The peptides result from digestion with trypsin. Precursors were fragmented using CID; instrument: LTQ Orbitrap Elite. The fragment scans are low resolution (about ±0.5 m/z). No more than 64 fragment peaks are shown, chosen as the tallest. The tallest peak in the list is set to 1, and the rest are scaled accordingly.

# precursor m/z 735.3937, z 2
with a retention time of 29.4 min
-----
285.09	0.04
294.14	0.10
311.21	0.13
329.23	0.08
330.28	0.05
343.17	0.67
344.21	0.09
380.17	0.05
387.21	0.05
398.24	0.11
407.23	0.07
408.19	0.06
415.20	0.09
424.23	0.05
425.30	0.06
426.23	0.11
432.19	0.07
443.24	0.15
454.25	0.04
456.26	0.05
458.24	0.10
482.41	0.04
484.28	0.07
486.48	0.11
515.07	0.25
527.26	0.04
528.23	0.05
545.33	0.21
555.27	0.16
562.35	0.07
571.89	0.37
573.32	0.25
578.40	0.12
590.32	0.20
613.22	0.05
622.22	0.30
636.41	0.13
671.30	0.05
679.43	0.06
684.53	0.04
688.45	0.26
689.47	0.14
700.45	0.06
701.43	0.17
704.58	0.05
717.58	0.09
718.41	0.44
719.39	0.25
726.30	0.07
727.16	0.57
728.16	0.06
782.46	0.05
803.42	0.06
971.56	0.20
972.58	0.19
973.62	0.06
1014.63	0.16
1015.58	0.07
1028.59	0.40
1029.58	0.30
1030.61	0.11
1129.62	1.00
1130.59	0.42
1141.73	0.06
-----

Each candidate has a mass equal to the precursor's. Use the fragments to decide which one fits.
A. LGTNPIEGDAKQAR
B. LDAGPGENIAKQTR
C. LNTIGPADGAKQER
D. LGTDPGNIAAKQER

C, that is, LNTIGPADGAKQER. Tally of matched b and y ions: 4 for A, 1 for B, 11 for C and 4 for D.

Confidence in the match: 0.99
Identified fragments: 311.21: b3-18 | 329.23: b3 | 415.20: y3-17 | 424.23: b4-18 | 425.30: b4-17 | 432.19: y3 | 482.41: b5-17 | 486.48: y9^2 | 515.07: y10^2 | 578.40: b6-18 | 622.22: y12^2 | 688.45: y6 | 689.47: y6 13C | 782.46: b8 | 803.42: y7 | 971.56: y9 | 1028.59: y10 | 1029.58: y10 13C | 1141.73: y11